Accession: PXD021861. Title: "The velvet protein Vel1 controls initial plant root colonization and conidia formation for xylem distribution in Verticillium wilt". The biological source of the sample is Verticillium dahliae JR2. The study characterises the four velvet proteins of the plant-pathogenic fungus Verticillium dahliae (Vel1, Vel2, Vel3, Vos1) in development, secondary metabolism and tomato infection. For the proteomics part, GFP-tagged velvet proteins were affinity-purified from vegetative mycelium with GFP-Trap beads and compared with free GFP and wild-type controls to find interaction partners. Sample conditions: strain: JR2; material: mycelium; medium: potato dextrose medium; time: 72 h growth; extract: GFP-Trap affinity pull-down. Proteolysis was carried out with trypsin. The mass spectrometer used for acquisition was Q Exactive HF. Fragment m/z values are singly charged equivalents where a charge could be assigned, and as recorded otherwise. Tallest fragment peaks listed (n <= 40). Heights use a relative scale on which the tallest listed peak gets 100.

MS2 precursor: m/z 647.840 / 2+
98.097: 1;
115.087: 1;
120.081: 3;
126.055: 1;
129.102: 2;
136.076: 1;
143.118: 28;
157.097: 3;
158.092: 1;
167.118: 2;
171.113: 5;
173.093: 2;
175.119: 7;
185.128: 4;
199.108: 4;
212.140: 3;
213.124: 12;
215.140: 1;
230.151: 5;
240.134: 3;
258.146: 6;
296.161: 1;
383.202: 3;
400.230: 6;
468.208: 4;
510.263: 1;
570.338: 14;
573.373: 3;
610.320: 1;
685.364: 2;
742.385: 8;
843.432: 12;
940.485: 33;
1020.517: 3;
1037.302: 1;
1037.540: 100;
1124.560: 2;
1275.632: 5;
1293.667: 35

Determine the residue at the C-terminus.
Arginine, R.

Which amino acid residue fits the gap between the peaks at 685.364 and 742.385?
The gap is 57.021, which matches glycine (G), residue mass 57.021.

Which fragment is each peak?
y1 at 175.12; y3 at 400.23; y5 at 570.34; y6 at 685.36; y7 at 742.39; y8 at 843.43; y9 at 940.49; y10 at 1037.54; b1 at 171.11; b2 at 258.15; b6 at 610.32; y1-NH3 at 158.09; y3-NH3 at 383.20; y10-NH3 at 1020.52; y10-H2O^2 at 510.26; b2-H2O at 240.13; a1 at 143.12; a2 at 230.15; int(PT) at 199.11; int(PPT) at 296.16; int(PPTGD) at 468.21

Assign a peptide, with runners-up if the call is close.
(+57.02)-LSPPTGDGLPQR (90%)

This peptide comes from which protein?
Aconitate hydratase, mitochondrial (VDGE_02332, A0A444RLH1), residues 532 to 543 (not unique: other genes encoding it, 1).

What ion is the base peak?
m/z 1037.540 is due to y10, that is, the last 10 residues (PPTGDGLPQR), charge 1+.

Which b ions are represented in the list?
b1, b2 and b6.